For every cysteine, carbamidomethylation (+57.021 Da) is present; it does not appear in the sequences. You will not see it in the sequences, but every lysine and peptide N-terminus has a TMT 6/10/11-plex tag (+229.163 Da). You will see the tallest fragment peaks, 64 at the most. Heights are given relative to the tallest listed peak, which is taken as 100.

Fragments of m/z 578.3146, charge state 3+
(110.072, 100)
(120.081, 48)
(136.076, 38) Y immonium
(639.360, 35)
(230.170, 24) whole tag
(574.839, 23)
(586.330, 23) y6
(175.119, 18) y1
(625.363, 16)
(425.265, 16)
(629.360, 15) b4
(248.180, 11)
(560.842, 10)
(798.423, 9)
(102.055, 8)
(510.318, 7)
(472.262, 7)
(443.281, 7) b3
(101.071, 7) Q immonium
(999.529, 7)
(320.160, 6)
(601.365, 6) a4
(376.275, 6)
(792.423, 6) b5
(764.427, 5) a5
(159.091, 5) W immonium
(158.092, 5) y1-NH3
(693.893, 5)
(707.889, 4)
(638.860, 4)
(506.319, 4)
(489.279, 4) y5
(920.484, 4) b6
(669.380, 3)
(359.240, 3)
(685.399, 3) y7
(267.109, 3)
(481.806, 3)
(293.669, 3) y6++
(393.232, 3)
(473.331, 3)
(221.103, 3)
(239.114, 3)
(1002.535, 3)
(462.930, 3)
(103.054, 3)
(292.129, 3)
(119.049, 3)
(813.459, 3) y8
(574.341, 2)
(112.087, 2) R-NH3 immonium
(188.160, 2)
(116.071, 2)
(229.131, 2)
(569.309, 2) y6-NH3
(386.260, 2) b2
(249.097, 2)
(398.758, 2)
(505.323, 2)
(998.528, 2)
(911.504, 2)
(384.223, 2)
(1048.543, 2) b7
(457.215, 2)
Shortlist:
- GVGWYQQVPGSGLR (0.99)
Modified residues: only the fixed ones
Theoretical neutral mass: 1731.9259 Da
Mass error: -2.3 ppm
Cleavages seen: 9 of 13
Precursor neutral mass: 1731.922 Da
Cleavage: one end was not made by the enzyme
Stretches of unproven order: G1-V2, G10-L13

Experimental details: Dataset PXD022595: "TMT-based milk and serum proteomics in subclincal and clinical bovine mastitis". Organism of origin: Bos taurus. Sample conditions: material: serum. The protease here was trypsin. Tandem mass spectra were obtained on Q Exactive.